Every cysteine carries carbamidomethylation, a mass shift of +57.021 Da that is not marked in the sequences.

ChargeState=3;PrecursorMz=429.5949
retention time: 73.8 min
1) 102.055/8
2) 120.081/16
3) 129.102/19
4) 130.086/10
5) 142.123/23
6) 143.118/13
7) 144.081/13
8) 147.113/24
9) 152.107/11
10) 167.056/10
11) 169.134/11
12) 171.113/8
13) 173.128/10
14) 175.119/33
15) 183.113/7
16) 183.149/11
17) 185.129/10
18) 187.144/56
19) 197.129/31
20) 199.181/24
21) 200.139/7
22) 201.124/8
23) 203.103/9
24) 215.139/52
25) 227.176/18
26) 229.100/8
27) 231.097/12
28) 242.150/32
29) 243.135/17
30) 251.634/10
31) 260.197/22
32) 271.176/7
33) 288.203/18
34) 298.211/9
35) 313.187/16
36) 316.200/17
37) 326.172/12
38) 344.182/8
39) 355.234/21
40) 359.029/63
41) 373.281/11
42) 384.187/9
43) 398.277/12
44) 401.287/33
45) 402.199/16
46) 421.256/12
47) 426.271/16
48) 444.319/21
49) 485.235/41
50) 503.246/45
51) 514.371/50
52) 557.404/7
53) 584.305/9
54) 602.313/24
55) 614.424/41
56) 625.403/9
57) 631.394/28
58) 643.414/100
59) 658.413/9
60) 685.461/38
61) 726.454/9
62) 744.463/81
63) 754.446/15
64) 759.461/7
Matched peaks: y(1) +K (147.11), y(2) +I (260.20), y(3) +L (373.28), y(3)++ (187.14), y(4) +A (444.32), y(5) +L (557.40), y(6) +G (614.42), y(7) +A (685.46), b(4) (402.20), b(5) +T (503.25), b(6) +V (602.31), y(1)-H2O (129.10), y(1)-NH3 (130.09), b(4)-H2O (384.19), b(5)-H2O (485.24), b(6)-H2O (584.31), int AGL (242.15), int LAL (298.21), int AGLA (313.19), int GLAL (355.23)
Call: KGTDTVAGLALIK (favoured, 75%); else KGTDTVAGIALIK (outside chance, 25%)
Observed mass: 1285.763 Da

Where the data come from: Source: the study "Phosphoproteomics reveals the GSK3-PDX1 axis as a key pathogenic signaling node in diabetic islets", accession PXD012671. The study covers Homo sapiens and Mus musculus. The sample: material: pancreatic islets. The digest was prepared with trypsin. Mass spectrometer: Q Exactive. Fragmentation method: HCD.